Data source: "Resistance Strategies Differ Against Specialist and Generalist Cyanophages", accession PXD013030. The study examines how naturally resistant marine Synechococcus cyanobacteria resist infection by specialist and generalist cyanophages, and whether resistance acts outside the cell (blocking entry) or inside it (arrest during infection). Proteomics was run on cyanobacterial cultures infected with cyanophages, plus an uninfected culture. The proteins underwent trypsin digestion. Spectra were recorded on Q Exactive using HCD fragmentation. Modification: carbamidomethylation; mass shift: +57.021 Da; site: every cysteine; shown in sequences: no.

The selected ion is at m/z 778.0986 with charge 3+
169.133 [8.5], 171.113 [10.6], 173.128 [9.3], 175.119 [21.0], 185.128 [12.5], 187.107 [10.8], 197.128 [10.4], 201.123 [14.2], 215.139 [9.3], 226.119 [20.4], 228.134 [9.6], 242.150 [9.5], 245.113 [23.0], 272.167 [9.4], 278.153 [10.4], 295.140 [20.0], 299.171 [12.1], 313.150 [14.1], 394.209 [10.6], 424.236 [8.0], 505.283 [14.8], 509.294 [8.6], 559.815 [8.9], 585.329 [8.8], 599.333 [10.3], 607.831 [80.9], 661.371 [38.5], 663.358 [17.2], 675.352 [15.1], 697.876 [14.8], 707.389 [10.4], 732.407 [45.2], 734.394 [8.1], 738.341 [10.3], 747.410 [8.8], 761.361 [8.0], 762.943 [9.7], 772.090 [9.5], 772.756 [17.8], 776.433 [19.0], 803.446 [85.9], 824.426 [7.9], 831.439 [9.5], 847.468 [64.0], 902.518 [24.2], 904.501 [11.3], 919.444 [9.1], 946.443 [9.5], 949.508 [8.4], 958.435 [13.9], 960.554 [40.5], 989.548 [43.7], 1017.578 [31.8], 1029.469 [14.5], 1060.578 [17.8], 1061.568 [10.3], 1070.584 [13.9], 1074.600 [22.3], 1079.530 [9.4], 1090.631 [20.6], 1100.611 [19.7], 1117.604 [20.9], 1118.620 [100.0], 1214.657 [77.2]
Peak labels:
278.153	y2 +MK
505.283	y4 +NL
661.371	y6 +GV
732.407	y7 +A
803.446	y8 +A
902.518	y9 +V
989.548	y10 +S
1060.578	y11 +A
1117.604	y12 +G
1214.657	y13 +P
607.831	y13(2+)
776.433	b6
847.468	b7 +A
424.236	b7(2+)
960.554	b8 +L
1017.578	b9 +G
509.294	b9(2+)
1118.620	b10 +T
559.815	b10(2+)
734.394	y16-H2O(2+)
1100.611	b10-H2O
599.333	b11-H2O(2+)
1090.631	a10
772.090	prec-H2O(3+)
171.113	int LG
185.128	int LA
187.107	int SV
226.119	int PGA
228.134	int NL
242.150	int ALG
299.171	int VAAG
313.150	int GTPG
Potential peptides:
1. LRETYLALGTPGASVAAGVNLMK: 0.99
PTMs: none
Molecular formula: C103H174N28O31S
Calculated monoisotopic mass: 2331.2621 Da
Error: +5.1 ppm
Cleavages seen: 14 of 22
Observed mass: 2331.274 Da
Specificity: one end was not made by the enzyme